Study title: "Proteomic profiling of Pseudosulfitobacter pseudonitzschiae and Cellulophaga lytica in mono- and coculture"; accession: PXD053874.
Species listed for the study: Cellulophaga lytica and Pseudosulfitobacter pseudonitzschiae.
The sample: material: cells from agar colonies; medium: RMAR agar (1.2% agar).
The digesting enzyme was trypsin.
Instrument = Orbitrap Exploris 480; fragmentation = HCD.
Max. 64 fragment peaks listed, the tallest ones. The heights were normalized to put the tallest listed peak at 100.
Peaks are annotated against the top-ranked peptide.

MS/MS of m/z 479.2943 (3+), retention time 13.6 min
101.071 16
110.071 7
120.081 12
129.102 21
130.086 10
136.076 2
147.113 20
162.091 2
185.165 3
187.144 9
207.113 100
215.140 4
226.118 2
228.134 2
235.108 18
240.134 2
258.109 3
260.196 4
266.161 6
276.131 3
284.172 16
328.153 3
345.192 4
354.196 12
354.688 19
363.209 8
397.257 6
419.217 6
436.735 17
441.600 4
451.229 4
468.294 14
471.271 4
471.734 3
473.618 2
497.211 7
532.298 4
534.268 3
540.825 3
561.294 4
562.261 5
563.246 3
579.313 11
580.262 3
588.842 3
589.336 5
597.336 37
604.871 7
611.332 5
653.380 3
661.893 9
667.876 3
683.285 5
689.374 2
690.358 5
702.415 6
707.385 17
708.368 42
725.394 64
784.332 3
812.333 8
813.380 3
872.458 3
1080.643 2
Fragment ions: 147.113 -> y(1), 260.196 -> y(2), 187.144 -> y(3)++, 1080.643 -> y(9), 540.825 -> y(9)++, 604.871 -> y(10)++, 661.893 -> y(11)++, 441.600 -> y(11)+++, 228.134 -> b(2), 532.298 -> b(9)++, 588.842 -> b(10)++, 129.102 -> y(1)-H2O, 130.086 -> y(1)-NH3, 653.380 -> y(11)-NH3++, 473.618 -> prec-NH3+++, 110.071 -> imm H
Candidate sequences:
#1 INKAKEHLELLK - 90%
Molecular formula: C65H114N18O18
Calculated monoisotopic mass: 1434.8558 Da
Mass error: +3.6 ppm
Matched intensity: 17%
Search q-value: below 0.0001
From protein: Putative regulatory protein (Celly_1071, F0REU5)
Position in protein: 25-36
Organism: Cellulophaga lytica
Measured neutral mass: 1434.861 Da
Looks chimeric with: SFQEALHK (2+), giving 235.108 -> b(2), 284.172 -> y(2), 397.257 -> y(3), 468.294 -> y(4), 563.246 -> b(5), 597.336 -> y(5), 725.394 -> y(6), 872.458 -> y(7)